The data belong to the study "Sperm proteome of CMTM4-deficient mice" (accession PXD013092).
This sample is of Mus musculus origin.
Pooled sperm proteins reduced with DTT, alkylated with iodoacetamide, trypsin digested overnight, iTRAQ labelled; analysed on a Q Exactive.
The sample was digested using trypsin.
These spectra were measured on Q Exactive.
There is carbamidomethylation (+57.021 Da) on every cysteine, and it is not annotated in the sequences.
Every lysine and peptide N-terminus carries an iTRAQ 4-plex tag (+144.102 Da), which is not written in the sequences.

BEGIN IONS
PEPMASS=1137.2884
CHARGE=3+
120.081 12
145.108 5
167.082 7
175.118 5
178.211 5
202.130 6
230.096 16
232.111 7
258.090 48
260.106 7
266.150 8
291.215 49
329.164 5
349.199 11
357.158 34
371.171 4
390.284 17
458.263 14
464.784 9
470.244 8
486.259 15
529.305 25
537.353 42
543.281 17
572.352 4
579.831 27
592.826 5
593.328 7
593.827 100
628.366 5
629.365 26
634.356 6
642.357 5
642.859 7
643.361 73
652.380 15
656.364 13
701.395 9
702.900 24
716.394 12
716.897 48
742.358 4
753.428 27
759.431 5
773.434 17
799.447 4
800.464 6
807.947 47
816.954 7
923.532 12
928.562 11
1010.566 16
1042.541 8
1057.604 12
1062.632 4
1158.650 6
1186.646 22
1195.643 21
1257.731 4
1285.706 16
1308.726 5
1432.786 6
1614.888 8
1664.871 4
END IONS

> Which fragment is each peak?
y1 +K 291.215, y2 +V 390.284, y3 +F 537.353, y4 +D 652.380, y5 +T 753.428, y7 +GI 923.532, y8 +S 1010.566, y10 +GQ 1195.643, y11 +L 1308.726, y14 +PCV 1664.871, b1 +G 202.130, b2 +F 349.199, b3 +H 486.259, b4 +G 543.281, b5 +I 656.364, b6 +K 928.562, b6++ 464.784, b7 +E 1057.604, b7++ 529.305, b8 +E 1186.646, b8++ 593.827, b9 +V 1285.706, b9++ 643.361, b10 +F 1432.786, b10++ 716.897, b11++ +L 773.434, b12++ +S 816.954, b12-H2O 1614.888, b12-H2O++ 807.947, a3 458.263, a5 628.366, a8 1158.650, int. PC-CO 230.096, int. CV-CO 232.111, int. PC 258.090, int. CV 260.106, int. PCV 357.158, int. IPCV 470.244, int. GIKE 572.352, Imm-F 120.081, cleaved tag 145.108

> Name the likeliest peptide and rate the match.
GFHGIKEEVFLSIPCVLGQSGITDFVK
Reliability: 99%